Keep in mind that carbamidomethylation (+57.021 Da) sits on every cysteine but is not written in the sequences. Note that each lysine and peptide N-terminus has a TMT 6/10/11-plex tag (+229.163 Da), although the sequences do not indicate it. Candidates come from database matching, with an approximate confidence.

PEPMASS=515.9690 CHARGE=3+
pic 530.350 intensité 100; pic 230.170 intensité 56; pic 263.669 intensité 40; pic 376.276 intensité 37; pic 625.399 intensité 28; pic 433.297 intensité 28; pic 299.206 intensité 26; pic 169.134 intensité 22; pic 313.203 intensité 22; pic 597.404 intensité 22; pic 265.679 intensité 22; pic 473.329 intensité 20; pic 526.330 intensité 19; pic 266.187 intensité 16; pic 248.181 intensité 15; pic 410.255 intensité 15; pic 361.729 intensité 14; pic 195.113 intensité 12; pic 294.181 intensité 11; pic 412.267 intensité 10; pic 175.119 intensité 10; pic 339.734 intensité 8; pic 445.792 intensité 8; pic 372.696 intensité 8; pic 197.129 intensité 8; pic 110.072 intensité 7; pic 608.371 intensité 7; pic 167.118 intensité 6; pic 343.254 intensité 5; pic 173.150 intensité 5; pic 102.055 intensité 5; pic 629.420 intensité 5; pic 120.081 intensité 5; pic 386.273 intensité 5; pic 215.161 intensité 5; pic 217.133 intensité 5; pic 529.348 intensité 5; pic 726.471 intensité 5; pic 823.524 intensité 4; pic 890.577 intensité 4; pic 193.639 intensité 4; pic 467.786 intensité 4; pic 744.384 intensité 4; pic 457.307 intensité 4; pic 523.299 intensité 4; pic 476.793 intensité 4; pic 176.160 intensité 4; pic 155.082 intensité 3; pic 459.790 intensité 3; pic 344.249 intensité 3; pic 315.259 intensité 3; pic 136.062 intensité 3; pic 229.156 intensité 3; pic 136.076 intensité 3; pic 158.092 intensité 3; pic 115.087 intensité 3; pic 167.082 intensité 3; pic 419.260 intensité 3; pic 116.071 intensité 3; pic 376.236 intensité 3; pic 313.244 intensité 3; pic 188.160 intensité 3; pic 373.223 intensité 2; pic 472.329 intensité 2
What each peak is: 155.082 -> int. PG; 167.118 -> int. PP-CO; 169.134 -> int. VP-CO; 193.639 -> b1++; 195.113 -> int. PP; 197.129 -> int. VP; 229.156 -> b2++; 230.170 -> cleaved tag; 263.669 -> b3-H3PO4++; 265.679 -> y3++; 294.181 -> int. VPP; 313.203 -> b4-H3PO4++; 361.729 -> b5-H3PO4++; 376.276 -> y1; 386.273 -> b1; 410.255 -> b6-H3PO4++; 412.267 -> y6++; 433.297 -> y2; 457.307 -> b2; 459.790 -> b7-H3PO4++; 526.330 -> b3-H3PO4; 530.350 -> y3; 625.399 -> b4-H3PO4; 629.420 -> y4; 726.471 -> y5; 823.524 -> y6
Putative peptide: RAS(+79.97)VPPVPGK [99%]
Bonds covered: 8 of 9
Protein: Caskin-1 (CASKIN1, Q8WXD9)
Species: Homo sapiens

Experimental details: The sample under study is from Homo sapiens. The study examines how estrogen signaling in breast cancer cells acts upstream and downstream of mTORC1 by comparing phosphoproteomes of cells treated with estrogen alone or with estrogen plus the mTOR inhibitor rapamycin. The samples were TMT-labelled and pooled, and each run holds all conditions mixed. Experimental condition: strain: MCF-7; material: cells; mixed conditions: estrogen; estrogen plus rapamycin. Run on Q Exactive.